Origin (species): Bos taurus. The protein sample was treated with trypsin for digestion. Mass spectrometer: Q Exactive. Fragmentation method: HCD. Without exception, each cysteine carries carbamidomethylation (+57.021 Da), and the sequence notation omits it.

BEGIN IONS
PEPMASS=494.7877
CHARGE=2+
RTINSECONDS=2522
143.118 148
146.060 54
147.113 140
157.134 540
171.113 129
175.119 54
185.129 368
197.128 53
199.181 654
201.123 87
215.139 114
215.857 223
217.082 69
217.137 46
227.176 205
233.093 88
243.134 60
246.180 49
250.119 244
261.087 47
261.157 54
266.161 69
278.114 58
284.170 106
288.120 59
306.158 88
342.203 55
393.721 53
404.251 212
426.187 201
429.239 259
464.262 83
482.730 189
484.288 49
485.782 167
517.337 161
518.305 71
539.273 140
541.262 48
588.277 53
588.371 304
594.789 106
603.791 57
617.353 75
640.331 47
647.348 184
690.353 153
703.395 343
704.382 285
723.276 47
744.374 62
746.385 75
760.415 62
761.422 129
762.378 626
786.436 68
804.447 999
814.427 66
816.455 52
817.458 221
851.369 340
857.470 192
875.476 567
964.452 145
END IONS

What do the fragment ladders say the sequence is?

From precursor m/z 494.7877 and charge 2+, the neutral mass comes to 987.561 Da.

Take water plus a proton (19.018) as the start and read the y series from the C-terminus:
y1 147.113: +128.095 = K
y2 246.180: +99.067 = V
y4 404.251: +158.071 = perhaps A + S, or G + T (order unknown)
y5 517.337: +113.086 = L/I
y6 588.371: +71.034 = A
y7 703.395: +115.024 = D
y8 804.447: +101.052 = T
y9 875.476: +71.029 = A
From: last y ion; to: whole peptide (MH+); difference: 113.09 = L/I

The steps fix LATDAL<158.071>VK, where a mass stands for residues that they leave open. L stands for leucine or isoleucine, which have the same mass.

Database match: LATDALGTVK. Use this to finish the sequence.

GT accounts for the 158.071 gap (calc. 158.069).
The whole peptide comes to 987.560 Da, against 987.561 measured.

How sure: confident
Assignments: 804.447 (y8), 875.476 (y9), 157.134 (a2), 185.129 (b2), 703.395 (y7), 588.371 (y6), 429.239 (y9-H2O^2), 404.251 (y4), 857.470 (y9-H2O), 485.782 (p-H2O^2), 517.337 (y5), 143.118 (LG-CO internal), 147.113 (y1), 171.113 (LG internal), 201.123 (TV internal), 217.082 (TD internal), 786.436 (y8-H2O), 288.120 (ATD internal), 393.721 (y8-H2O^2), 246.180 (y2)